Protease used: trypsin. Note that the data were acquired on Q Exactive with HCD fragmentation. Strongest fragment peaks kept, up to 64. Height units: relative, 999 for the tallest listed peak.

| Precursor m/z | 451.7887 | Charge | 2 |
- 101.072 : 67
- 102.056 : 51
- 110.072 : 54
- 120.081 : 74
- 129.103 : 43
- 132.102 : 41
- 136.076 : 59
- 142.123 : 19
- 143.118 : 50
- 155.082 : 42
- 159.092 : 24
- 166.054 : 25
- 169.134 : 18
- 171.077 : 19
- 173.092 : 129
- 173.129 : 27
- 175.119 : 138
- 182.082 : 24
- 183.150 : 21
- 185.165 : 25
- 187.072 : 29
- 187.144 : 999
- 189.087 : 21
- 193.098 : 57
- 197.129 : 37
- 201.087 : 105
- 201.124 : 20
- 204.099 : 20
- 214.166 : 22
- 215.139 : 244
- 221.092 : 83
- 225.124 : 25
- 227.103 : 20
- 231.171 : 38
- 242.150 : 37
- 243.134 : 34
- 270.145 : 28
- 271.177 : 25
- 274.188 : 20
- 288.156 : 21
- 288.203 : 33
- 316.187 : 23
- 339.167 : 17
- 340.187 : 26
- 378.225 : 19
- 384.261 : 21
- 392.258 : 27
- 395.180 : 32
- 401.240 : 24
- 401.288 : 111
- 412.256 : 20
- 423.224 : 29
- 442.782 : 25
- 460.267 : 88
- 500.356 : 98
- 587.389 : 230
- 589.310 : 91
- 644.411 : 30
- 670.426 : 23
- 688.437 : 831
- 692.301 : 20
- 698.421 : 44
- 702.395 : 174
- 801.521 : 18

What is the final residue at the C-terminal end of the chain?
Arginine, i.e. R.

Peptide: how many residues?
Peptide length = 8 residues.

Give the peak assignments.
- y(1) +R, 175.119
- y(2) +I, 288.203
- y(3) +I, 401.288
- y(4) +V, 500.356
- y(5) +S, 587.389
- y(6) +T, 688.437
- y(7) +L, 801.521
- b(2) +TL, 215.139
- b(3) +T, 316.187
- y(2)-17, 271.177
- y(3)-17, 384.261
- y(6)-18, 670.426
- y(7)-18^2+, 392.258
- b(2)-18, 197.129
- a(2), 187.144
- prec-18^2+, 442.782
- internal TS-18, 171.077
- internal TS, 189.087
- internal TSV-18, 270.145
- internal TSV, 288.156
- internal LTSV, 401.240

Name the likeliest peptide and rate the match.
TLTSVIIR, probability 0.99